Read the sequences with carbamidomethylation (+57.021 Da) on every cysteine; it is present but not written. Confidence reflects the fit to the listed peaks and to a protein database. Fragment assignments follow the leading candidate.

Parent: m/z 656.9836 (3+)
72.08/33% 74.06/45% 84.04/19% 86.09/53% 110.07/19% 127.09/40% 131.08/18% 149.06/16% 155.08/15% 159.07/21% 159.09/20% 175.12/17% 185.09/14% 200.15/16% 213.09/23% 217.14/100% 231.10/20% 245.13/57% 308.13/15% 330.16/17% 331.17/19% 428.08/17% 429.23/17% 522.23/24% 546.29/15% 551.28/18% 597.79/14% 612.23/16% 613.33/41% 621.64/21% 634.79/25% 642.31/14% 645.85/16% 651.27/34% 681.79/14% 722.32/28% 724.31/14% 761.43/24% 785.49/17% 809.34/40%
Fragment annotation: 217.14 = a2, 245.13 = b2, 86.09 = imm(L/I), 809.34 = y7, 651.27 = y5, 72.08 = imm(V), 722.32 = y6, 522.23 = y4, 175.12 = y1, 330.16 = int. TEV
Suggested sequence: LMTEVVGTGTK[+43.0058]SAEDMTR
Chance of being right: 0.40
Not ruled out: something unlisted - 0.60
Observed mass: 1967.929 Da

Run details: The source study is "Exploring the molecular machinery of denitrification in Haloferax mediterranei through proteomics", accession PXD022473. Organism: Haloferax mediterranei ATCC 33500. Sample details: strain: R-4 (ATCC 33500); material: membrane fraction (detergent micelles); genotype: wild type; treatment: anaerobic with 50 mM nitrate (denitrifying); time: 6 days anaerobic incubation; medium: 20% salt water with 0.5% yeast extract; extract: Triton X-100 solubilised membrane proteins; method: reversed-phase peptide LC, positive ESI QTOF, Auto MS/MS. The proteins underwent trypsin digestion. Fragmentation used: CID.